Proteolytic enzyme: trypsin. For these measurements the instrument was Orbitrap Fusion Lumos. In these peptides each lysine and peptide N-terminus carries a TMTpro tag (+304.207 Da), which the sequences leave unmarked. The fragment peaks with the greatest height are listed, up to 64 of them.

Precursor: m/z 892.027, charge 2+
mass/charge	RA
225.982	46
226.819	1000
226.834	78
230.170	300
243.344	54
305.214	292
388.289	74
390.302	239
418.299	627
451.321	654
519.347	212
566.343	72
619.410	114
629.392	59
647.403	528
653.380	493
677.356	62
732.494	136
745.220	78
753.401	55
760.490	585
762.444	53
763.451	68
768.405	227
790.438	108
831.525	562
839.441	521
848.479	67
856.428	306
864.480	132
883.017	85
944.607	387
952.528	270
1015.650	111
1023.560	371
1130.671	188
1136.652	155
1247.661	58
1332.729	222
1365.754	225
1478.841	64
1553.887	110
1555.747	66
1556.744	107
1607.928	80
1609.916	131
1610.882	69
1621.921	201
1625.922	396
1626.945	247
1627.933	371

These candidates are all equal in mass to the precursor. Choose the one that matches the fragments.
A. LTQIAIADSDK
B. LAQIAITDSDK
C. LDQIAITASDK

Option: A; peptide: LTQIAIADSDK. b and y ions matched to peaks: 18 for A, 9 for B and 7 for C.

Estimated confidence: 0.99
Ion assignments: 305.21 = cleaved tag, 390.30 = a1, 418.30 = b1, 451.32 = y1, 519.35 = b2, 566.34 = y2, 619.41 = a3, 629.39 = b3-H2O, 647.40 = b3, 653.38 = y3, 732.49 = a4, 760.49 = b4, 768.41 = y4, 831.53 = b5, 839.44 = y5, 883.02 = precursor-H2O^2+, 944.61 = b6, 952.53 = y6, 1015.65 = b7, 1023.56 = y7, 1130.67 = b8, 1136.65 = y8, 1332.73 = b10, 1365.75 = y10